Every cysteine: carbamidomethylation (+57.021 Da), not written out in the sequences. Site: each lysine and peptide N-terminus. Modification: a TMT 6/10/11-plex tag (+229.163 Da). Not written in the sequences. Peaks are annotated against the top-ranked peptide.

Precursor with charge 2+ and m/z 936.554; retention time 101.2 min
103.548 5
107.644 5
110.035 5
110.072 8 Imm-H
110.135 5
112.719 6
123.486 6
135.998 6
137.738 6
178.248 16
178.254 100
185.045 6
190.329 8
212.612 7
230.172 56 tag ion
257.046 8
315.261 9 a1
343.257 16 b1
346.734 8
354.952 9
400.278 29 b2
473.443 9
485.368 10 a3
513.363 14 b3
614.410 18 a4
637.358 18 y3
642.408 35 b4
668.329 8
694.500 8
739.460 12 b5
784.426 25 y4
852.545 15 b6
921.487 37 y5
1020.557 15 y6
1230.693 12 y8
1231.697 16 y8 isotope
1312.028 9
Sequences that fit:
1. LGIEPLVHFTCK [high]
Modified residues: only the fixed ones; Monoisotopic mass: 1871.0745 Da; Matched intensity: 59%; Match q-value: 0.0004; Organism: Desulfitobacterium hafniense

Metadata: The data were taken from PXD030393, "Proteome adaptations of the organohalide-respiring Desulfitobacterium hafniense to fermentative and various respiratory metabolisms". Source organism: Desulfitobacterium hafniense DCB-2. Conditions of this sample: strain: DCB-2; material: cells; extract: OFF-Gel peptide fraction; fraction: 09. The proteins were cleaved with trypsin. Instrument used: Orbitrap Fusion Lumos. Fragmentation used: HCD.